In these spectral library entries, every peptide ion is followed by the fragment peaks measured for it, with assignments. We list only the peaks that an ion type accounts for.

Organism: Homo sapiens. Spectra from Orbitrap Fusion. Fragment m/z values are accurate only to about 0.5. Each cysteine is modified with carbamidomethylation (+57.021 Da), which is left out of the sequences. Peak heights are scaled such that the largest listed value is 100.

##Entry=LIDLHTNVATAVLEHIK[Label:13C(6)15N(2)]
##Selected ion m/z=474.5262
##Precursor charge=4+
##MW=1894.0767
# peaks
199.12   100 (a2)
647.40   89 (y5)
405.23   53 (y3)
746.44   50 (y6)
534.32   46 (y4)
581.23   41 (b16+++)
251.15   40 (y2-NH3)
817.45   32 (y7)
648.36   32 (y5 iso1)
918.47   31 (y8)
747.40   27 (y6 iso1)
268.18   24 (y2)
516.28   19 (y4-H2O)
652.30   18 (y12++)
592.29   17 (b5)
155.00   17 (y1)
919.48   17 (y8 iso1)
227.12   16 (b2)
//
Conf.: 0.99

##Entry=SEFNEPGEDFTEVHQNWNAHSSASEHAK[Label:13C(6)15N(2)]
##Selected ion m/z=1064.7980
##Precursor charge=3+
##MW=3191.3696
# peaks
1293.73   100 (y23++)
216.97   25 (b2)
1094.55   18 (y19++)
856.55   18 (y15++)
862.86   15 (y23+++)
961.38   15 (y9)
607.20   14 (b5)
1216.70   14 (y21++)
363.19   12 (y3)
824.35   11 (y8)
1151.79   10 (y20++)
1244.86   10 (y22++)
1146.44   9 (y11)
737.33   9 (y7)
//
Conf.: 0.99

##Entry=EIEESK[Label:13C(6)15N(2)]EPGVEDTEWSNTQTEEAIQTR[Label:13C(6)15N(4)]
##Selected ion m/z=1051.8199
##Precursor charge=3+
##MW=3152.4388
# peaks
957.49   100 (y8)
1387.59   83 (y12)
414.25   71 (y3)
159.08   65 (immonium W)
853.40   60 (b7)
1186.59   59 (y10)
1085.53   58 (y9)
1300.57   50 (y11)
856.41   47 (y7)
727.38   46 (y6)
958.47   45 (y8 iso1)
598.34   44 (y5)
215.12   42 (a2)
1388.58   39 (y12 iso1)
835.35   37 (b7-H2O)
1370.57   36 (b24++)
527.33   35 (y4)
1301.57   32 (y11 iso1)
1187.60   29 (y10 iso1)
286.19   29 (y2)
1086.51   29 (y9 iso1)
857.39   26 (y7 iso1)
1573.63   24 (y13)
1068.48   24 (y9-NH3)
185.14   23 (y1)
1283.54   22 (y22++ or y11-NH3)
1580.65   20 (b14)
1282.57   20 (y11-H2O)
599.29   19 (y5 iso1)
243.09   19 (b2)
1106.50   18 (b10)
//
Conf.: 0.99

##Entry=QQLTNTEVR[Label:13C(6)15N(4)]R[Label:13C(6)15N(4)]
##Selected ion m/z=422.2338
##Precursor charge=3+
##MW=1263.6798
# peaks
448.31   100 (y7++)
504.86   80 (y8++)
185.11   67 (y1)
416.37   60 (precursor-H2O+++)
397.63   51 (y6++)
240.10   33 (b2-NH3)
239.12   29 (b2-H2O)
432.25   27 (y3-H2O)
450.28   16 (y3)
333.26   16 (y2-H2O)
//
Conf.: 0.99

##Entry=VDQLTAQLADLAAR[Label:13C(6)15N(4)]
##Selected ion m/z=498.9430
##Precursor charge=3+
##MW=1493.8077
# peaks
555.31   100 (y5)
626.37   95 (y6)
440.26   94 (y4)
739.38   50 (y7)
185.11   44 (y1)
327.22   42 (y3)
343.14   36 (b3)
627.35   32 (y6 iso1)
556.29   25 (y5 iso1)
740.36   22 (y7 iso1)
215.09   20 (b2)
539.28   19 (b5-H2O)
441.23   17 (y4 iso1)
256.13   17 (y2)
187.10   16 (a2)
238.14   13 (y2-H2O)
610.32   12 (b6-H2O)
167.09   12 (y1-H2O)
326.12   12 (b3-NH3)
309.15   12 (y3-H2O)
456.23   12 (b4)
197.10   11 (b2-H2O)
325.16   10 (b3-H2O)
756.35   9 (b7)
//
Conf.: 0.99

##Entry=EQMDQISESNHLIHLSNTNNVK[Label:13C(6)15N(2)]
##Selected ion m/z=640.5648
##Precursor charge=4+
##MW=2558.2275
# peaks
908.15   100 (y16++)
240.13   81 (b2-H2O)
784.40   66 (y7)
1034.56   45 (y9)
800.09   41 (y14++)
605.91   39 (y16+++)
897.51   39 (y8)
1147.64   29 (y10)
964.69   28 (y17++)
864.63   26 (y15++)
486.26   25 (b4-H2O)
898.58   25 (y8 iso1)
1035.53   24 (y9 iso1)
785.38   22 (y7 iso1)
697.45   22 (y6)
699.52   21 (y12++)
517.88   20 (y9++)
258.05   20 (b2)
1148.60   19 (y10 iso1)
195.10   16 (b3++)
//
Conf.: 0.99